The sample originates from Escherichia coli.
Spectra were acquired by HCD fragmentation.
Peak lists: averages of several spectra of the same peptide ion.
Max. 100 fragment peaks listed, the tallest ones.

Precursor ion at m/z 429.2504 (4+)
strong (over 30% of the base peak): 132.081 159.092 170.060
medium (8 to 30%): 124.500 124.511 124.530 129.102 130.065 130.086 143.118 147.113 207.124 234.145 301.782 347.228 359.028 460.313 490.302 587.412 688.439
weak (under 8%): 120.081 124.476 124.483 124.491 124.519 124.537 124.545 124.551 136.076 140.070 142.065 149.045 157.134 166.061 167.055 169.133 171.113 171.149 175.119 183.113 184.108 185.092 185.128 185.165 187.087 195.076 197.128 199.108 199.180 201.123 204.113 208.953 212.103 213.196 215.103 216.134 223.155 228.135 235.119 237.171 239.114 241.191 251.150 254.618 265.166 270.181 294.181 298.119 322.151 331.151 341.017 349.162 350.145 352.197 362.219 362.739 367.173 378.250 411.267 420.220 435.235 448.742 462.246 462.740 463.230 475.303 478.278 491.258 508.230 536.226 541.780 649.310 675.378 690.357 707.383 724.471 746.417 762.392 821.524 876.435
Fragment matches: y1 = 147.113; y2 = 234.145; y3 = 347.228; y4 = 460.313; y5 = 587.412; y6 = 724.471; y6++ = 362.739; y7 = 821.524; y7++ = 411.267; y1-H2O = 129.102; y1-NH3 = 130.086; y2-H2O = 216.134; b2-NH3 = 298.119; b4-NH3 = 536.226; b5-NH3 = 649.310; b6-NH3 = 762.392; b7-NH3 = 876.435; b11-H2O++ = 675.378; int(NPH) = 349.162; int(THL) = 352.197; int(PHI[Methyl]) = 362.219; int(QTH) = 367.173; int(HI[Methyl]I) = 378.250; int(INPH) = 462.246; int(PHI[Methyl]I) = 475.303; int(HLIN) = 478.278; W immonium = 159.092
Best hit: WQTHLINPHI[Methyl]ILSK
ID confidence: very high
Runners-up: nothing close
Modifications: methylation on I10
Formula: C81H128N22O19
Monoisotopic mass: 1712.9726 Da
Intensity explained: 31%
Bond coverage: 7 of 13
Taxon: Escherichia coli